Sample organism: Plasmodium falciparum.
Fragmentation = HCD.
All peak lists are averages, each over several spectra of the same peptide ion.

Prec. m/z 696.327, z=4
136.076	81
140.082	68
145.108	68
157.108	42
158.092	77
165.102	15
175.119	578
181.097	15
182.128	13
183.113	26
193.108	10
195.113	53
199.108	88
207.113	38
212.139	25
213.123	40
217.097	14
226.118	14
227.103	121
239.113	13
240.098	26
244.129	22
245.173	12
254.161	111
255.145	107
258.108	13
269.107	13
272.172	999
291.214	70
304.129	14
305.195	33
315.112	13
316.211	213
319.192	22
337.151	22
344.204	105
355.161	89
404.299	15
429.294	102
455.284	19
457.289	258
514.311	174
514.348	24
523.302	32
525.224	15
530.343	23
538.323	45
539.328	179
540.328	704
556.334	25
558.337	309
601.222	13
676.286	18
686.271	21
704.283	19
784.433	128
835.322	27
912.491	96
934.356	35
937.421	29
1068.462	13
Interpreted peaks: 175.12 y1 | 272.17 y2 | 937.42 y7 | 1068.46 y8 | 344.20 b2 | 457.29 b3 | 558.34 b4 | 784.43 b6 | 912.49 b7 | 157.11 y1-H2O | 158.09 y1-NH3 | 254.16 y2-H2O | 255.15 y2-NH3 | 540.33 b4-H2O | 245.17 a1 | 316.21 a2 | 429.29 a3 | 530.34 a4 | 181.10 TP-H2O internal | 199.11 TP internal | 227.10 PE internal | 239.11 TH internal | 240.10 EQ-H2O internal | 258.11 EQ internal | 269.11 HM internal | 337.15 PEQ-H2O internal | 355.16 PEQ internal | 525.22 HMQQ internal | 136.08 Imm-Y | 145.11 whole tag
Best candidate: [iTRAQ4plex]-QALTPEQVSFC[Carbamidomethyl]ATHMQQYMDPR, 90%
Theoretical neutral mass: 2781.2795 Da | Explained intensity: 80% | Backbone bonds with an ion: 9 of 21 | Order not fixed by the main ion series: Q1-A2, P5-E6, V8-H14, Q16-D20